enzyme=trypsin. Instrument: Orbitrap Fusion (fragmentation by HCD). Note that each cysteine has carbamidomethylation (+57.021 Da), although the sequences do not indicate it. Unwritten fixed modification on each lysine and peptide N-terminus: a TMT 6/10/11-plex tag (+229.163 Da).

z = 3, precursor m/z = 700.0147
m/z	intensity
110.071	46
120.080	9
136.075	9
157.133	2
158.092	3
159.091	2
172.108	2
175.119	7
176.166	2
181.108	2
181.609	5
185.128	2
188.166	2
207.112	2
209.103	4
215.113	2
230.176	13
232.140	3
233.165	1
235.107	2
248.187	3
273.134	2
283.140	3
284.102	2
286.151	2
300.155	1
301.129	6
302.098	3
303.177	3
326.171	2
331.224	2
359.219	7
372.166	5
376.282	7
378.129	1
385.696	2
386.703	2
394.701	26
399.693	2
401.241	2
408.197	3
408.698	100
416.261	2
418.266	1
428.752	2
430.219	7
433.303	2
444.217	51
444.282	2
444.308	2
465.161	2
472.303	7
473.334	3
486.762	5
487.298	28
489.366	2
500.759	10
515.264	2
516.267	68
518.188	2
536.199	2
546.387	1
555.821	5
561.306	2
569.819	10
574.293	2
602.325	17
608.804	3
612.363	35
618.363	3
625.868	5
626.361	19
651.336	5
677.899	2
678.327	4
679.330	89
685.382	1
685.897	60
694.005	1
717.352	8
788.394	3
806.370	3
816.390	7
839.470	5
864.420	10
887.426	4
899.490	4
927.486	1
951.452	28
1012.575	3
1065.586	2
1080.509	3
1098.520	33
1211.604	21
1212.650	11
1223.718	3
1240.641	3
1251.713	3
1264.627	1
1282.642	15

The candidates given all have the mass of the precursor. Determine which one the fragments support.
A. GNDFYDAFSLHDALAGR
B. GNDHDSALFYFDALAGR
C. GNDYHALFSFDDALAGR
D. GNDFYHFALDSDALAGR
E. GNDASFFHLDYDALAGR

The peptide is GNDYHALFSFDDALAGR (C). b and y ion matches: 9 for A, 9 for B, 21 for C, 9 for D and 9 for E.

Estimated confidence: 99%
Ion assignments:
- b5++, 408.698
- b4, 679.330
- b3, 516.267
- b6++, 444.217
- immonium H, 110.071
- y10, 1098.520
- y5, 487.298
- y9, 951.452
- y11, 1211.604
- y6, 602.325
- y12, 1282.642
- y8, 864.420
- b7++, 500.759
- immonium Y, 136.075
- immonium F, 120.080
- y7, 717.352
- y1, 175.119
- b5, 816.390
- YH internal, 301.129
- YHA internal, 372.166
- b6, 887.426
- HA internal, 209.103
- y3, 303.177
- y1-NH3, 158.092
- b9-H2O++, 608.804
- b12++, 806.370
- y2, 232.140
- y10-H2O, 1080.509
- DDA internal, 302.098
- y3-NH3, 286.151
- y4, 416.261
- b5-H2O++, 399.693
- FS internal, 235.107
- AL internal, 185.128
- FS-CO internal, 207.112
- AL-CO internal, 157.133
- b8++, 574.293
- y2-NH3, 215.113
- SFDD internal, 465.161
- HA-CO internal, 181.108
- YH-CO internal, 273.134
- prec-H2O+++, 694.005
- FDD internal, 378.129
- y12-H2O, 1264.627
- DAL internal, 300.155